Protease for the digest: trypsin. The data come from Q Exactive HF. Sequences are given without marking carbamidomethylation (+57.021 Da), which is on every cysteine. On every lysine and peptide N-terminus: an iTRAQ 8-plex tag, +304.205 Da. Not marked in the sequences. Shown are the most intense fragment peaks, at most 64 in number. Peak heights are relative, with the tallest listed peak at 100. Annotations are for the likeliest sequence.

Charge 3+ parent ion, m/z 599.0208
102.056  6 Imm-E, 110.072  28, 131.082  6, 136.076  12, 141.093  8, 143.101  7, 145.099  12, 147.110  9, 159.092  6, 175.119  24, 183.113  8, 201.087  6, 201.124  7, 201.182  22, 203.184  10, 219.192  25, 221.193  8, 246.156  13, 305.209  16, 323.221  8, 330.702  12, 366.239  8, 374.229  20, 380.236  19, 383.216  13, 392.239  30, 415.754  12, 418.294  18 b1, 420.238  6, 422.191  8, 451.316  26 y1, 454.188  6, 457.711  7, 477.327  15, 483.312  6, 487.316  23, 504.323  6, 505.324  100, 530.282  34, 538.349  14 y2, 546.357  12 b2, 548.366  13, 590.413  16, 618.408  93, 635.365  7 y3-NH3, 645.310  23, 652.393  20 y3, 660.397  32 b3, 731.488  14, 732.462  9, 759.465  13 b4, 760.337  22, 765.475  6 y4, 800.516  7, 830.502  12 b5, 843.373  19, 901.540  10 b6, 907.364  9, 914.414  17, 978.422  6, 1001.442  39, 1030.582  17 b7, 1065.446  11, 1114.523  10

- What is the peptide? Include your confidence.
  LQNVAAEINSK
How sure: 99%
Likely also present: SLIISAM(ox)DDFHAR [z=3] - y1 175.119, y2 246.156, y3 383.216, b2 505.324, y4 530.282, b3 618.408, y5 645.310, y6 760.337, y9 1065.446